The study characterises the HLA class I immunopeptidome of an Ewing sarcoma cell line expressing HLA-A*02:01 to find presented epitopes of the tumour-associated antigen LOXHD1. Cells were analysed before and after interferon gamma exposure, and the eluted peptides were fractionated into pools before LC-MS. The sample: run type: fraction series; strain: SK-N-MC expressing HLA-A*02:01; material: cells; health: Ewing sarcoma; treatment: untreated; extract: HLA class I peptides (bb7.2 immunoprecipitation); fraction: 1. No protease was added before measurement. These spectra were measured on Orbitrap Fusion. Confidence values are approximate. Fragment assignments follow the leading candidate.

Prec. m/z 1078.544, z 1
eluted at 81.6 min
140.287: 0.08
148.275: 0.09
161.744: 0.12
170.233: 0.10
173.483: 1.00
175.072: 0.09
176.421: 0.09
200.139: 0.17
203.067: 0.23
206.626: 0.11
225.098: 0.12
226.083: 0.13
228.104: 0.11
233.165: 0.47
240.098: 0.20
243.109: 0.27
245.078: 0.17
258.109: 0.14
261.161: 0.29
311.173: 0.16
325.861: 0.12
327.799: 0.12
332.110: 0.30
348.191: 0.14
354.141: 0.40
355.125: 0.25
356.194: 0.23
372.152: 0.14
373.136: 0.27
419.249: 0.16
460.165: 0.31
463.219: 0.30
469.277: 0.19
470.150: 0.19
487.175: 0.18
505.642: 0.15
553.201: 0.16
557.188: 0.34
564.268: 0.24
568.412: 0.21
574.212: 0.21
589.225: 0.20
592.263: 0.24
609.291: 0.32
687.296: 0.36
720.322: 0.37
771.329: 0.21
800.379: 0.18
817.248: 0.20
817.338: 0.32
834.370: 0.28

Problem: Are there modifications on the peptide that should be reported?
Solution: None.

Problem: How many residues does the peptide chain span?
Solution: Number of residues: 9.

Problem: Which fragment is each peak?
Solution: a2 at 233.165, b2 at 261.161, internal SDE at 332.110, b3 at 348.191, internal EQN-H2O at 354.141, internal DEQ-H2O at 355.125, internal QNI at 356.194, internal EQN at 372.152, internal DEQ at 373.136, b4 at 463.219, y4-H2O at 469.277, a5 at 564.268, b5 at 592.263, b6 at 720.322, y7-H2O at 800.379, b7-NH3 at 817.338, b7 at 834.370

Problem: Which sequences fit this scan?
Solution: FLSDEQNIL (very strong)

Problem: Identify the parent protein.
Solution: Homeobox protein cut-like 1 (CUX1, P39880), residues 613 to 621.

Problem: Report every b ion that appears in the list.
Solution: b2, b3, b4, b5, b6 and b7.

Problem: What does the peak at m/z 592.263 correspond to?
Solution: For m/z 592.263, the assignment is b5: the first 5 residues (FLSDE), charge 1+.